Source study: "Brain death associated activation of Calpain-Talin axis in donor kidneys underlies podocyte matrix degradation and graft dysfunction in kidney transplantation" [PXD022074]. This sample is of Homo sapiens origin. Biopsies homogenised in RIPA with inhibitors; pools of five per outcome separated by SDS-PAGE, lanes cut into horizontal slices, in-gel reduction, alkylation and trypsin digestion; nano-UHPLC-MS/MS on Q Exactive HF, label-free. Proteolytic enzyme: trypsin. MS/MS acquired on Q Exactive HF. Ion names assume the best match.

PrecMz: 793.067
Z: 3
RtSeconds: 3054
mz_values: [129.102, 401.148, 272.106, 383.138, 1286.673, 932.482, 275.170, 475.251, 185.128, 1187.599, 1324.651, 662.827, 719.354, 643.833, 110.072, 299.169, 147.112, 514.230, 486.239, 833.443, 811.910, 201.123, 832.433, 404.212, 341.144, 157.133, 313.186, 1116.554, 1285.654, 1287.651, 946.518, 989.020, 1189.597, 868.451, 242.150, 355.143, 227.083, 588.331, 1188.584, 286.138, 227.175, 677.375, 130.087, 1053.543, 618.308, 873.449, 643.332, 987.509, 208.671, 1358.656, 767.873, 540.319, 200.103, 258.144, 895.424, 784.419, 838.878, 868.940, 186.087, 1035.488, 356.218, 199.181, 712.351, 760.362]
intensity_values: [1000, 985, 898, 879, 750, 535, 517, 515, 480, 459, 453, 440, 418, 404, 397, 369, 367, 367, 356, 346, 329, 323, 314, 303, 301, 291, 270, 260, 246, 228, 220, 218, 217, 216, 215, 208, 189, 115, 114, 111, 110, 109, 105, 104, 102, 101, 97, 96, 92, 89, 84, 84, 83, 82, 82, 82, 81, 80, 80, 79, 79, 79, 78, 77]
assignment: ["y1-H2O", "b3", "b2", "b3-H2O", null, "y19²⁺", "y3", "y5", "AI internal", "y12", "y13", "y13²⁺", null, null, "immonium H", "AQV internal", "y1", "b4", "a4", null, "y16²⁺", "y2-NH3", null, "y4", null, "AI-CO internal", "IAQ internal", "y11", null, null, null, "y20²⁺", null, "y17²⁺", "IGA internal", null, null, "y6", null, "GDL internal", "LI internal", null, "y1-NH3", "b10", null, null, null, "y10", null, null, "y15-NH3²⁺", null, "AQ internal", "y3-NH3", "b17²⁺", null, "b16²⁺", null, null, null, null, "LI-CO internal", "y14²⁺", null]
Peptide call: C[Pyro-carbamidomethyl]KEIGAIAQVHAENGDLIAEGAK
Probability: 75%
Precursor neutral mass: 2376.179 Da